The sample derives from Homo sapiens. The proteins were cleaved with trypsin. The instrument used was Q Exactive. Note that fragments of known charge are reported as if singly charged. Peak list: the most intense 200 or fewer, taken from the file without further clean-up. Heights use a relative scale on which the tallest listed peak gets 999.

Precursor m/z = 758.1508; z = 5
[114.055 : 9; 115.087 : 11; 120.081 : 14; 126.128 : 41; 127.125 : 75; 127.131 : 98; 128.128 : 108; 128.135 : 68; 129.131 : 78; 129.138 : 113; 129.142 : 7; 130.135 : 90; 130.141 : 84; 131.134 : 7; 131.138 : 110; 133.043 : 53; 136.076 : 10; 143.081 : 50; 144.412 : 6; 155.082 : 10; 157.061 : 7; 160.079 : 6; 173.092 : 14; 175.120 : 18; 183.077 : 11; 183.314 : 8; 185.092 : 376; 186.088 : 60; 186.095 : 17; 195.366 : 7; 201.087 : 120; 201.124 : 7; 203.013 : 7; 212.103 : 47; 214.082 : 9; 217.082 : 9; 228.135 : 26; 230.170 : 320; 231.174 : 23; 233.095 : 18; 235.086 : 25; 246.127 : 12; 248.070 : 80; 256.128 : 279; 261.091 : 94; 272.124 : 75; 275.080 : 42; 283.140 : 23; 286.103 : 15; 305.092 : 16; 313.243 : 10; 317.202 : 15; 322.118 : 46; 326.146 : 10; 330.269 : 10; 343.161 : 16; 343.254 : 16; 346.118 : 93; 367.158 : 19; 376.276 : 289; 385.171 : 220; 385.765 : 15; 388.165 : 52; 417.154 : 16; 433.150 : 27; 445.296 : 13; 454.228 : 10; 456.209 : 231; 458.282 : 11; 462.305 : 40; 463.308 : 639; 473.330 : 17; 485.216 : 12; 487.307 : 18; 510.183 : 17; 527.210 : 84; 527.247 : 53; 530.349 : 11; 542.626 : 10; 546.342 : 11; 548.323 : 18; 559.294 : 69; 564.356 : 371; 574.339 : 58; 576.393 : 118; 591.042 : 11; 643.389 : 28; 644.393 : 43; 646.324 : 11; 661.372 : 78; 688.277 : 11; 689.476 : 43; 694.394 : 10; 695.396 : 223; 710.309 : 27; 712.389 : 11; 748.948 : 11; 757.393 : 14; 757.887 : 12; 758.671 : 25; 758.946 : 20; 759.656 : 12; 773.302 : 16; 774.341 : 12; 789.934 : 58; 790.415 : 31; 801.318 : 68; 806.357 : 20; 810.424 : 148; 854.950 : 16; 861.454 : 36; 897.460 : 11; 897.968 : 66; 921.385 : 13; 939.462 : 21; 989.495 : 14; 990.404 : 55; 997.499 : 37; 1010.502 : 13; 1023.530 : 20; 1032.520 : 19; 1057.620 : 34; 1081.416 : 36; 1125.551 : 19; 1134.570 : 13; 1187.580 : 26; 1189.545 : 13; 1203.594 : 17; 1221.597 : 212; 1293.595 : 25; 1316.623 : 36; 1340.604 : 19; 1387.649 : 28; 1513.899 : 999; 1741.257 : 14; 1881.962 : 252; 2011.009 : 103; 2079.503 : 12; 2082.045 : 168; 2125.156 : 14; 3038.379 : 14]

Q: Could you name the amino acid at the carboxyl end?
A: It is lysine (K).

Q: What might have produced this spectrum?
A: [Acetyl]-AAAEAANC[Carbamidomethyl]IMEVSC[Carbamidomethyl]GQAESSEK[TMT6plex]PNAEDMTSK[TMT6plex] (99%)

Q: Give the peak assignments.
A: 376.28 [y1 +K[TMT6plex]], 463.31 [y2 +S], 564.36 [y3 +T], 695.40 [y4 +M], 810.42 [y5 +D], 939.46 [y6 +E], 1010.50 [y7 +A], 1221.60 [y9 +PN], 789.93 [y10(2+) +K[TMT6plex]], 897.97 [y12(2+) +SE], 1881.96 [y13 +S], 2011.01 [y14 +E], 2082.05 [y15 +A], 114.06 [b1 +[Acetyl]-A], 185.09 [b2 +A], 256.13 [b3 +A], 385.17 [b4 +E], 456.21 [b5 +A], 527.25 [b6 +A], 801.32 [b8 +NC[Carbamidomethyl]], 445.30 [y2-H2O], 546.34 [y3-H2O], 1203.59 [y9-H2O], 997.50 [y14-NH3(2+)], 1032.52 [y15-H2O(2+)], 1125.55 [y17-NH3(2+)], 367.16 [b4-H2O], 228.14 [a3], 115.09 [int AA-CO], 143.08 [int AA], 173.09 [int AE-CO], 183.08 [int AE-H2O], 186.09 [int AN], 201.09 [int AE], 212.10 [int PN], 217.08 [int ES], 233.10 [int MT], 248.07 [int SC[Carbamidomethyl]], 261.09 [int ME], 272.12 [int AAE], 275.08 [int NC[Carbamidomethyl]], 283.14 [int PNA], 305.09 [int SC[Carbamidomethyl]G], 343.16 [int AAEA], 346.12 [int ANC[Carbamidomethyl]], 388.17 [int NC[Carbamidomethyl]I], 417.15 [int AANC[Carbamidomethyl]], 433.15 [int SC[Carbamidomethyl]GQ], 487.31 [int EK[TMT6plex]], 527.21 [int PNAED], 574.34 [int SEK[TMT6plex]], 661.37 [int SSEK[TMT6plex]], 133.04 [imm. C(cam)], 230.17 [cleaved tag], 126.13 [tag reporter], 127.13 [tag reporter], 127.13 [tag reporter], 128.13 [tag reporter], 128.14 [tag reporter], 129.13 [tag reporter], 129.14 [tag reporter], 129.14 [tag reporter], 130.14 [tag reporter], 130.14 [tag reporter], 131.13 [tag reporter], 131.14 [tag reporter], 186.10 [b2+i], 231.17 [cleaved tag+i]